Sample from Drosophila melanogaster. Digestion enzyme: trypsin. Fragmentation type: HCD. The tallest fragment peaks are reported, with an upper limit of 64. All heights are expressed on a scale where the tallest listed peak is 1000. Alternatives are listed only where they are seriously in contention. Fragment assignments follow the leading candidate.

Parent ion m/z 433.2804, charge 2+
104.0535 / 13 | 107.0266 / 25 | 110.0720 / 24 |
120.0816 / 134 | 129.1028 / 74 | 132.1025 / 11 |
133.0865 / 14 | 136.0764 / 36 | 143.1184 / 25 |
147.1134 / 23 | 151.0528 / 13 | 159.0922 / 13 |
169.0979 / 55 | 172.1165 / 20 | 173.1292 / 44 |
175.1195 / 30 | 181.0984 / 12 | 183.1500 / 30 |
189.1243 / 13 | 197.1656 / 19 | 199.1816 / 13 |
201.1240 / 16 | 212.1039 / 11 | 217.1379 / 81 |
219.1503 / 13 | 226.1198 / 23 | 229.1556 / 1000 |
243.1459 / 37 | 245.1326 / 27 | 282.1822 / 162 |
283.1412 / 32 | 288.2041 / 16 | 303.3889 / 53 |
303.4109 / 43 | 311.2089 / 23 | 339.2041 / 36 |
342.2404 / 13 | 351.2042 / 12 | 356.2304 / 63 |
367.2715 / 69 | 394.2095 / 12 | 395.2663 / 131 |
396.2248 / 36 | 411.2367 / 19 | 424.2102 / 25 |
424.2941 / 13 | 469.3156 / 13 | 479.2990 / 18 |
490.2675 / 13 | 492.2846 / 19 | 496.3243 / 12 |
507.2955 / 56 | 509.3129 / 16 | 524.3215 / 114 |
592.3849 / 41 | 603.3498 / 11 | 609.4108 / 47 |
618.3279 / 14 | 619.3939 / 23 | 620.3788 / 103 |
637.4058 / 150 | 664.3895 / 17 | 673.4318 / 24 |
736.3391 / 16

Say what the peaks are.
y1	132.1025
y2	229.1556
y3	342.2404
b2	243.1459
b4	411.2367
b5	524.3215
b6	637.4058
b2-NH3	226.1198
b4-NH3	394.2095
b5-NH3	507.2955
b6-H2O	619.3939
b6-NH3	620.3788
a5	496.3243
a6	609.4108
int(PA)	169.0979
int(NP)	212.1039
int(PAL)	282.1822
int(NPA)	283.1412
int(PALI)	395.2663
int(NPAL)	396.2248

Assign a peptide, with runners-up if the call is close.
KNPALIPL
Certainty: 0.98
Other candidates: nothing close

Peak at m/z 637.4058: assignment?
That's b6 at m/z 637.4058, in other words the first 6 residues (KNPALI), charge 1+.